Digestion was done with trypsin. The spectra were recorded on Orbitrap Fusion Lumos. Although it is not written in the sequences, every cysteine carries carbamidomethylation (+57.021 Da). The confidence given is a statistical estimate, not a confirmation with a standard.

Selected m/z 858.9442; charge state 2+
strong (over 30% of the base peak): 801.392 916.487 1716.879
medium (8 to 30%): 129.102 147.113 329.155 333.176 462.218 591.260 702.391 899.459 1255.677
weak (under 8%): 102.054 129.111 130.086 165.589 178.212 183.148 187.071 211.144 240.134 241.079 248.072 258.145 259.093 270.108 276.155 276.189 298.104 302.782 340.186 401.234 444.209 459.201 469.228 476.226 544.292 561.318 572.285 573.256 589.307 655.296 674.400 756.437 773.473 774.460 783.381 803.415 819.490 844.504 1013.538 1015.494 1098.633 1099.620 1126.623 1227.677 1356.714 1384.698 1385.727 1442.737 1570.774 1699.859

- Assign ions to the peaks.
  y1 at 147.11; y2 at 276.16; y3 at 333.18; y4 at 462.22; y5 at 591.26; y7 at 801.39; y9 at 1015.49; b3 at 329.16; b4 at 476.23; b5 at 589.31; b6 at 702.39; b7++ at 401.23; b8 at 916.49; b9 at 1013.54; b10 at 1126.62; b11 at 1255.68; b12 at 1384.70; b14 at 1570.77; y1-H2O at 129.10; y1-NH3 at 130.09; y2-H2O at 258.15; y4-H2O at 444.21; y5-H2O at 573.26; y7-H2O at 783.38; b4-NH3 at 459.20; b5-NH3 at 572.29; b8-NH3 at 899.46; a6 at 674.40; a10 at 1098.63; a11 at 1227.68; a12 at 1356.71; precursor at 1716.88; int. PI-CO at 183.15; int. EG at 187.07; int. PI at 211.14; int. EE-H2O at 241.08; int. EE at 259.09; int. PIE at 340.19; int. PIEE at 469.23; int. PIEEGE at 655.30; Imm-E at 102.05

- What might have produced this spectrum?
  RGDFLIVDPIEEGEK
How sure: 0.99

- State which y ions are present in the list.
  y1, y2, y3, y4, y5, y7 and y9.